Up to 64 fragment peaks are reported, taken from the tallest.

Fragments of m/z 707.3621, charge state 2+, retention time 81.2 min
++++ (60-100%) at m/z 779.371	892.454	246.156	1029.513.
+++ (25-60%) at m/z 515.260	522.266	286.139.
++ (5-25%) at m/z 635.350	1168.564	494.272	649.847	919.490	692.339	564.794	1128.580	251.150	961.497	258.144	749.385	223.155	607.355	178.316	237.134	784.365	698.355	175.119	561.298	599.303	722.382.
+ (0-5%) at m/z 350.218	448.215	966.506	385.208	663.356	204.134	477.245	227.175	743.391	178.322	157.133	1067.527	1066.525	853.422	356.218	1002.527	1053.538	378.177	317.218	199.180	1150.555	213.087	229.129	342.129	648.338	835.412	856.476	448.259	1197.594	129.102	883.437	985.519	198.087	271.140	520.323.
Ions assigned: 175.119 y1; 223.155 HI-CO internal; 229.129 y2-NH3; 237.134 VH internal; 246.156 y2; 251.150 HI internal; 258.144 a3; 286.139 b3; 350.218 LVH internal; 385.208 b4; 448.215 y4; 494.272 a5; 515.260 y9++; 522.266 b5; 561.298 y5; 564.794 y10++; 607.355 a6; 635.350 b6; 649.847 y12++; 692.339 y6; 698.355 prec-H2O++; 722.382 b7; 779.371 y7; 835.412 b8-H2O; 853.422 b8; 892.454 y8; 966.506 b9; 1029.513 y9; 1053.538 b10; 1128.580 y10; 1150.555 b11-H2O; 1168.564 b11
Peptide call: DGLVHISMLSDAR
Confidence: confident, 99%
Modified residues: none; Calculated monoisotopic mass: 1412.7082 Da; Cleavages seen: 11 of 12; Precursor neutral mass: 1412.710 Da; Residues whose order the peaks leave open: G2-L3
Likely interfering peptide: ASGMM[Oxidation]GLTAEMLGK, 2+, precursor 706.83. Ions: 204.134 y2; 317.218 y3; 448.259 y4; 648.338 y6; 749.385 y7; 919.490 y9; 1066.525 y10

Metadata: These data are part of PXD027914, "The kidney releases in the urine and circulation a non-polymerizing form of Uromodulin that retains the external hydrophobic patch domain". Recorded for this sample: organism: Homo sapiens; method: Orbitrap Fusion Lumos, trypsin digest, EThcD. Digestion of the proteins employed trypsin. How were the ions fragmented? By HCD.